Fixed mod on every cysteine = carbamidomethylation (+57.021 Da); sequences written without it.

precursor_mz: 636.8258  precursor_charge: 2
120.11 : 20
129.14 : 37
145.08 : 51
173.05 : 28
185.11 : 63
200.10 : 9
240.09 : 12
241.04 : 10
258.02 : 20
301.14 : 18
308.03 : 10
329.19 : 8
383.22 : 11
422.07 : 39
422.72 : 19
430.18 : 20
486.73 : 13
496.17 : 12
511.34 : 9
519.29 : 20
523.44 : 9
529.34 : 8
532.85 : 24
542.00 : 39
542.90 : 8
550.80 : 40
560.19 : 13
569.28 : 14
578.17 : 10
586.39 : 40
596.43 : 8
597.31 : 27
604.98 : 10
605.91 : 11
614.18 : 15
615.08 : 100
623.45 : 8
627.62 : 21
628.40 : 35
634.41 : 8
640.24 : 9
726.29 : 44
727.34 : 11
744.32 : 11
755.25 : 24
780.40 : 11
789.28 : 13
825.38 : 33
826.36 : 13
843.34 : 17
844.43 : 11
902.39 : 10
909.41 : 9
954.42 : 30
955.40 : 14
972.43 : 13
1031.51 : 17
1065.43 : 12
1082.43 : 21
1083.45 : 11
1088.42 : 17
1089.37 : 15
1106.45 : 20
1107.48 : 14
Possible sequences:
- TAQEVETYR[+10.0083]R[+10.0083], 99%
Modified residues: a heavy SILAC label on R9 and a heavy SILAC label on R10
Chemical formula: C40[13C]12H85N9[15N]8O19
Theoretical neutral mass: 1271.6373 Da
Intensity explained: 34%
Bond coverage: 6 of 9
From protein: Probable ATP-dependent RNA helicase DDX5 (DDX5, P17844)
Protein positions: 69-78
Organism: Homo sapiens
Precursor neutral mass: 1271.637 Da
Peaks accounted for:
120.11 : 20 "unassigned"
129.14 : 37 "unassigned"
145.08 : 51 "a2"
173.05 : 28 "b2"
185.11 : 63 "y1"
200.10 : 9 "unassigned"
240.09 : 12 "unassigned"
241.04 : 10 "unassigned"
258.02 : 20 "unassigned"
301.14 : 18 "b3"
308.03 : 10 "unassigned"
329.19 : 8 "unassigned"
383.22 : 11 "unassigned"
422.07 : 39 "y6++"
422.72 : 19 "unassigned"
430.18 : 20 "b4"
486.73 : 13 "y7++"
496.17 : 12 "unassigned"
511.34 : 9 "unassigned"
519.29 : 20 "unassigned"
523.44 : 9 "unassigned"
529.34 : 8 "b5"
532.85 : 24 "unassigned"
542.00 : 39 "unassigned"
542.90 : 8 "unassigned"
550.80 : 40 "y8++"
560.19 : 13 "unassigned"
569.28 : 14 "unassigned"
578.17 : 10 "unassigned"
586.39 : 40 "y9++"
596.43 : 8 "unassigned"
597.31 : 27 "y4-H2O"
604.98 : 10 "unassigned"
605.91 : 11 "unassigned"
614.18 : 15 "unassigned"
615.08 : 100 "unassigned"
623.45 : 8 "unassigned"
627.62 : 21 "unassigned"
628.40 : 35 "unassigned"
634.41 : 8 "unassigned"
640.24 : 9 "b6-H2O"
726.29 : 44 "unassigned"
727.34 : 11 "unassigned"
744.32 : 11 "y5"
755.25 : 24 "unassigned"
780.40 : 11 "unassigned"
789.28 : 13 "unassigned"
825.38 : 33 "unassigned"
826.36 : 13 "unassigned"
843.34 : 17 "y6"
844.43 : 11 "y6 isotope"
902.39 : 10 "unassigned"
909.41 : 9 "unassigned"
954.42 : 30 "unassigned"
955.40 : 14 "unassigned"
972.43 : 13 "y7"
1031.51 : 17 "unassigned"
1065.43 : 12 "unassigned"
1082.43 : 21 "unassigned"
1083.45 : 11 "unassigned"
1088.42 : 17 "b9"
1089.37 : 15 "b9 isotope"
1106.45 : 20 "unassigned"
1107.48 : 14 "unassigned"

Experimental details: Sample species: Homo sapiens. The mass spectrometer used for acquisition was Orbitrap Fusion. Expect fragment mass errors of up to 0.5 m/z.